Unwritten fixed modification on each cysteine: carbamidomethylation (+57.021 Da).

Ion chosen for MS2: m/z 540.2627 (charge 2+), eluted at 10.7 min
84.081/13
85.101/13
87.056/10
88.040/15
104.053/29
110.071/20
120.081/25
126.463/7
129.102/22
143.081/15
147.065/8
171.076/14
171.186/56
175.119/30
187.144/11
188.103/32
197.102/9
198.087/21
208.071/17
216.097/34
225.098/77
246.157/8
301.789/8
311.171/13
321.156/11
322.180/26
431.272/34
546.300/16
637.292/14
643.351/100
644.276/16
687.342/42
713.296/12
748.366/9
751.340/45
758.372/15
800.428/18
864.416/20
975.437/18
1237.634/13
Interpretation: NTINTM(+15.99)VDR
Estimated probability: 99%
Competing matches: none found
Mods: oxidation on M6
Formula: C42H74N14O17S
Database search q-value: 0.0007
Species: Sordaria macrospora
Observed mass: 1078.511 Da
Order taken from the database: N1-T2, T5-D8
What each peak is: 87.056 -> a1, 88.040 -> immonium D, 104.053 -> immonium M, 175.119 -> y1, 188.103 -> a2, 198.087 -> b2-H2O, 216.097 -> b2, 311.171 -> b3-H2O, 637.292 -> y5, 687.342 -> y6-CH4SO, 751.340 -> y6, 800.428 -> y7-CH4SO, 864.416 -> y7

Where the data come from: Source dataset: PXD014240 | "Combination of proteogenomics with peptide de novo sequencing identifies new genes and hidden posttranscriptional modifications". The sample was prepared from Sordaria macrospora. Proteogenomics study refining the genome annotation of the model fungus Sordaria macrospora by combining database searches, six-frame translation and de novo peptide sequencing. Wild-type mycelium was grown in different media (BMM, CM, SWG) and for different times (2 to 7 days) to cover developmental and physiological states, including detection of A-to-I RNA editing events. Experimental condition: strain: R19027 (wild type); genotype: wild type; genome: PRJNA391581; material: mycelium; time: 7 days; medium: BMM liquid medium; method: trypsin digestion, pH 8. Protease: trypsin.